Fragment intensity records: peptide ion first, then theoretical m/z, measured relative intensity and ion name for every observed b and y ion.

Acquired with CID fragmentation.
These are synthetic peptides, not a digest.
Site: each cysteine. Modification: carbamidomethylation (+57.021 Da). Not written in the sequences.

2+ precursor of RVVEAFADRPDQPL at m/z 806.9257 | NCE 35
  484.29 ... 5 (b4)
  522.78 ... 4 (b9^2)
  529.77 ... 2 (y9^2)
  555.32 ... 1 (b5)
  569.29 ... 2 (y5)
  628.82 ... 100 (b11^2)
  692.85 ... 14 (b12^2)
  702.39 ... 1 (b6)
  725.39 ... 17 (y6)
  741.38 ... 8 (b13^2)
  773.43 ... 2 (b7)
  888.46 ... 20 (b8)
  1129.56 ... 5 (y10)
  1256.64 ... 3 (b11)
  1456.74 ... 2 (y13)

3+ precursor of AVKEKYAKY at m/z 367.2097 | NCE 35
  171.11 ... 8 (b2)
  182.08 ... 7 (y1)
  272.64 ... 16 (y4^2)
  278.68 ... 3 (b5^2)
  299.21 ... 1 (b3)
  310.18 ... 4 (y2)
  336.69 ... 7 (y5^2)
  360.21 ... 12 (b6^2)
  381.21 ... 8 (y3)
  395.73 ... 1 (b7^2)
  401.21 ... 3 (y6^2)
  428.25 ... 4 (b4)
  459.77 ... 14 (b8^2)
  465.26 ... 100 (y7^2)
  514.79 ... 16 (y8^2)
  544.28 ... 9 (y4)
  556.35 ... 6 (b5)
  801.41 ... 2 (y6)

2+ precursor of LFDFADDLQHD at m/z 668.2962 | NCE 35
  261.16 ... 15 (b2)
  271.10 ... 6 (y2)
  376.19 ... 31 (b3)
  399.16 ... 5 (y3)
  407.17 ... 3 (y7^2)
  480.71 ... 4 (y8^2)
  512.25 ... 19 (y4)
  523.26 ... 6 (b4)
  538.22 ... 9 (y9^2)
  594.29 ... 26 (b5)
  601.78 ... 41 (b10^2)
  611.75 ... 30 (y10^2)
  627.27 ... 26 (y5)
  709.32 ... 16 (b6)
  742.30 ... 66 (y6)
  813.34 ... 51 (y7)
  824.35 ... 13 (b7)
  937.43 ... 8 (b8)
  960.41 ... 38 (y8)
  1065.49 ... 4 (b9)
  1075.43 ... 100 (y9)
  1202.55 ... 2 (b10)
  1222.50 ... 3 (y10)

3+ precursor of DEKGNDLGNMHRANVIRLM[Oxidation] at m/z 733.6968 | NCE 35
  373.17 ... 1 (b3)
  415.19 ... 1 (b8^2)
  430.19 ... 2 (b4)
  494.79 ... 5 (y8^2)
  544.24 ... 3 (b5)
  548.32 ... 2 (y4)
  563.32 ... 5 (y9^2)
  606.26 ... 2 (b11^2)
  628.84 ... 4 (y10^2)
  647.39 ... 4 (y5)
  659.26 ... 22 (b6)
  684.31 ... 9 (b12^2)
  685.86 ... 4 (y11^2)
  714.37 ... 30 (y12^2)
  719.83 ... 2 (b13^2)
  761.43 ... 5 (y6)
  770.91 ... 36 (y13^2)
  776.85 ... 1 (b14^2)
  826.38 ... 2 (b15^2)
  828.43 ... 15 (y14^2)
  829.37 ... 2 (b8)
  832.47 ... 4 (y7)
  882.93 ... 6 (b16^2)
  885.45 ... 16 (y15^2)
  913.96 ... 100 (y16^2)
  943.41 ... 1 (b9)
  960.98 ... 2 (b17^2)
  978.01 ... 10 (y17^2)

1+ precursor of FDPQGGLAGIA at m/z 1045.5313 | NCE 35
  715.34 ... 12 (b7)
  783.44 ... 24 (y9)
  786.38 ... 23 (b8)
  843.40 ... 11 (b9)
  956.48 ... 100 (b10)